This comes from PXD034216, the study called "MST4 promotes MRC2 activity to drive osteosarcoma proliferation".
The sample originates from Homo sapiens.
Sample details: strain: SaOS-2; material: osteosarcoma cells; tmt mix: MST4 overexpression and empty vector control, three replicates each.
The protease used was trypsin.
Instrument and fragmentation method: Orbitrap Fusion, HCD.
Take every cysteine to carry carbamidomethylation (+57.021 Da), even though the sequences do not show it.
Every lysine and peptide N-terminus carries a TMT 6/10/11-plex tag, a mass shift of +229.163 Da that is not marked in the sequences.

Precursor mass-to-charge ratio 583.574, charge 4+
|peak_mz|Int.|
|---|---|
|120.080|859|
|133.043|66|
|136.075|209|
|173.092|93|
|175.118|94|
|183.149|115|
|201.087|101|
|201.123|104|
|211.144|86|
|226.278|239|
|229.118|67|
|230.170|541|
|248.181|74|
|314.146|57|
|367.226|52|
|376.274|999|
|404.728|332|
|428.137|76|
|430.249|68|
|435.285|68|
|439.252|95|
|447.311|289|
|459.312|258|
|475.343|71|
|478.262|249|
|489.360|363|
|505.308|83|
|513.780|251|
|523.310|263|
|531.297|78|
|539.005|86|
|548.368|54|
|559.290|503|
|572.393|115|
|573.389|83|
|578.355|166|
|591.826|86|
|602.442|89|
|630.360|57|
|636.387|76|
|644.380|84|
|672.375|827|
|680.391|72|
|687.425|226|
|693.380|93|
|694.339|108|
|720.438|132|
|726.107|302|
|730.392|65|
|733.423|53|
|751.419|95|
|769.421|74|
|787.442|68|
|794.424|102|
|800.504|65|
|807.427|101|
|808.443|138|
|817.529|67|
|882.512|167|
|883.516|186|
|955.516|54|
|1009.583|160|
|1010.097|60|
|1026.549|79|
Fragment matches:
376.274  y1
447.311  y2
578.355  y3
693.380  y4
794.424  y5
367.226  b1
680.391  b4
808.443  b5
404.728  b5(2+)
955.516  b6
478.262  b6(2+)
1026.549  b7
513.780  b7(2+)
591.826  b9(2+)
120.080  imm. F
230.170  tag ion
Rank 1: HLAEQFAVGEIITDMAK (near certain)
Chemical formula: C99[13C]8H173N23[15N]2O30S; Theoretical neutral mass: 2330.2710 Da; Bonds covered: 11 of 16; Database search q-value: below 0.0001; Species: Homo sapiens; Precursor neutral mass: 2330.267 Da; Order not shown by the fragments: L2-E4, V8-G9, E10-I12